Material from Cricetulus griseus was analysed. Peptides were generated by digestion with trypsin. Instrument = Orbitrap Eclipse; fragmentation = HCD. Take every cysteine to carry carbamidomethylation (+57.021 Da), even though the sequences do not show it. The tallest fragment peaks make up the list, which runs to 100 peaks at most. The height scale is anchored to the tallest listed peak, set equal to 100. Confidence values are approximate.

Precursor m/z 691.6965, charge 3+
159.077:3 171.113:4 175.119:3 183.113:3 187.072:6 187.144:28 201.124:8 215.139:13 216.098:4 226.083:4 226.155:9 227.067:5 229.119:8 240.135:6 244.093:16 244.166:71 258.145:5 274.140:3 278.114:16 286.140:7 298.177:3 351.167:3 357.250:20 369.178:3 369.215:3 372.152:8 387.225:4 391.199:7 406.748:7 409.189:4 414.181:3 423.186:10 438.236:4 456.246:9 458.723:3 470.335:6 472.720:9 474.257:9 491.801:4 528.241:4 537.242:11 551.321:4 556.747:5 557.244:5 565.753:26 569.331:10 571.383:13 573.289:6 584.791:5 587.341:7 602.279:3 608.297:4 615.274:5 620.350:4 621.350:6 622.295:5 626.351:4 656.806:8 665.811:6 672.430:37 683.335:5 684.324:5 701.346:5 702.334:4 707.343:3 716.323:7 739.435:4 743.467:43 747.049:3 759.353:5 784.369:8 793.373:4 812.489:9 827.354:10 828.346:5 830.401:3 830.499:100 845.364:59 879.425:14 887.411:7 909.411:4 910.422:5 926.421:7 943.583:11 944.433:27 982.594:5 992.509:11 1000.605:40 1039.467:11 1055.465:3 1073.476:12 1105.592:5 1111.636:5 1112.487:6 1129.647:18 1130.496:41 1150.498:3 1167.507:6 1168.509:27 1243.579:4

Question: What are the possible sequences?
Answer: DQQKDTEVEGLSATTLLPK - confident

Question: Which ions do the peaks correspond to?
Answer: 159.077 int. SA, 171.113 int. GL, 183.113 int. LS-H2O, 187.072 int. EG, 187.144 int. TL-CO, 201.124 int. LS, 215.139 int. TL, 216.098 a2, 226.083 b2-H2O, 226.155 y2-H2O, 227.067 b2-NH3, 229.119 int. EV, 240.135 int. GLS-H2O, 244.093 b2, 244.166 y2, 258.145 int. GLS, 274.140 int. ATT, 286.140 int. VEG, 357.250 y3, 372.152 b3, 387.225 int. ATTL, 406.748 y8-H2O 2+, 414.181 b7-H2O 2+, 423.186 b7 2+, 470.335 y4, 472.720 b8 2+, 491.801 y10-H2O 2+, 528.241 b9-H2O 2+, 537.242 b9 2+, 556.747 b10-H2O 2+, 557.244 b10-NH3 2+, 565.753 b10 2+, 571.383 y5, 615.274 b5, 622.295 b11 2+, 656.806 b12-H2O 2+, 665.811 b12 2+, 672.430 y6, 716.323 b6, 743.467 y7, 793.373 b15-H2O 2+, 812.489 y8-H2O, 827.354 b7-H2O, 828.346 b7-NH3, 830.499 y8, 845.364 b7, 926.421 b8-H2O, 943.583 y9, 944.433 b8, 982.594 y10-H2O, 1000.605 y10, 1055.465 b9-H2O, 1073.476 b9, 1111.636 y11-H2O, 1112.487 b10-H2O, 1129.647 y11, 1130.496 b10, 1243.579 b11

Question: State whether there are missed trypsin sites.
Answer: The count is 1, after K4.